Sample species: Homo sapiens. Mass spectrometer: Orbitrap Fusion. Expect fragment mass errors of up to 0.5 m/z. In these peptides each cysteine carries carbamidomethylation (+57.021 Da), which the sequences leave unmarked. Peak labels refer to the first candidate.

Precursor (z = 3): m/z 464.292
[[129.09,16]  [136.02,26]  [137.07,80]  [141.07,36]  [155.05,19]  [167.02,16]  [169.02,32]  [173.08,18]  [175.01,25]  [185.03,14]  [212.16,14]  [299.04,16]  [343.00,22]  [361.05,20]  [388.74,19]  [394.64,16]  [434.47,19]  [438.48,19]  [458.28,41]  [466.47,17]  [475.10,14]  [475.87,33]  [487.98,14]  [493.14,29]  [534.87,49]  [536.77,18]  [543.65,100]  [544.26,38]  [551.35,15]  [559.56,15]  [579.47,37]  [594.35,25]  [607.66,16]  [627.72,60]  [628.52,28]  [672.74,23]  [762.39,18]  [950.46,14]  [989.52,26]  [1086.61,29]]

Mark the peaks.
137.07 -> y1-H2O | 155.05 -> y1 | 212.16 -> y2 | 299.04 -> y3 | 458.28 -> precursor-H2O+++ | 493.14 -> y5 | 534.87 -> y10-H2O++ | 543.65 -> y10++ | 579.47 -> y11++ | 627.72 -> y12++ | 762.39 -> b7 | 989.52 -> y9 | 1086.61 -> y10

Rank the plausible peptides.
K(+8.01)PAPPR(+10.01)PK(+8.01)PPSGK(+8.01) 99%

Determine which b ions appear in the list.
b7.

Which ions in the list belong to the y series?
y1, y2, y3, y5, y9, y10, y11 and y12.